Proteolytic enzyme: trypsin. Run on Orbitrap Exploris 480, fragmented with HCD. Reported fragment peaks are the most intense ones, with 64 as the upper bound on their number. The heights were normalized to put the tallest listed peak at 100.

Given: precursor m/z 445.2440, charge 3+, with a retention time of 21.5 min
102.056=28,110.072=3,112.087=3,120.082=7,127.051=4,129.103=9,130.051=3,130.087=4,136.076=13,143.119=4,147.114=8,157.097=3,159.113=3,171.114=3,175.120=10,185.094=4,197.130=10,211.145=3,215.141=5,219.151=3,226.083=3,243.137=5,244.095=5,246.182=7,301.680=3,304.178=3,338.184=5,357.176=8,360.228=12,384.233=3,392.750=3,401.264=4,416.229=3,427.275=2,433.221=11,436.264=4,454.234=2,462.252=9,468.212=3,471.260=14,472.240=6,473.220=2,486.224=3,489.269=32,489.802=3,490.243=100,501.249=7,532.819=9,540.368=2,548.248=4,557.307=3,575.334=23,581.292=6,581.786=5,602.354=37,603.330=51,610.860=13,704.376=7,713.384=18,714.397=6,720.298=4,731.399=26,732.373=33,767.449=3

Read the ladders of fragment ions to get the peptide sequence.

At charge 3+, a precursor m/z of 445.2440 gives a neutral mass of 1332.710 Da.

The y ladder begins at 19.018 (water plus a proton) and is read from the C-terminus:
y1 147.114: +128.096 = K
y2 246.182: +99.068 = V
y3 360.228: +114.046 = N
y4 489.269: +129.041 = E
y5 602.354: +113.085 = L/I
y6 731.399: +129.045 = E
Interval from the last y ion to the full peptide (MH+): 602.32 = an unresolved gap

Series: b; read from: N-terminus; start: a proton (1.007):
b2 304.178: +303.171 = a gap that may be F + R (this step gives no order)
b3 433.221: +129.043 = E
b4 490.243: +57.022 = G
b5 603.330: +113.087 = L/I
b6 732.373: +129.043 = E

What the steps support is [gap 303.171]EGLELENVK; they leave the rest open. Read L as L or I.

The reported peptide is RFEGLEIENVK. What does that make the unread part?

The gap of 303.171 is RF, calculated 303.170.
Total: 1332.704 Da calculated, 1332.710 Da from the precursor.

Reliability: confident
Interpreted peaks:
imm(E) 102.056
imm(R-NH3) 112.087
imm(F) 120.082
y1-H2O 129.103
y1-NH3 130.087
int GL-CO 143.119
y1 147.114
int GL 171.114
int LE-CO 215.141
int EN-H2O 226.083
int LE 243.137
int EN 244.095
y2 246.182
y5²⁺ 301.680
b2 304.178
int IEN 357.176
y3 360.228
b3 433.221
a4 462.252
y4-H2O 471.260
y4-NH3 472.240
b4-NH3 473.220
int EIEN 486.224
y4 489.269
b4 490.243
a5 575.334
y5 602.354
b5 603.330
a6 704.376
y6-H2O 713.384
y6 731.399
b6 732.373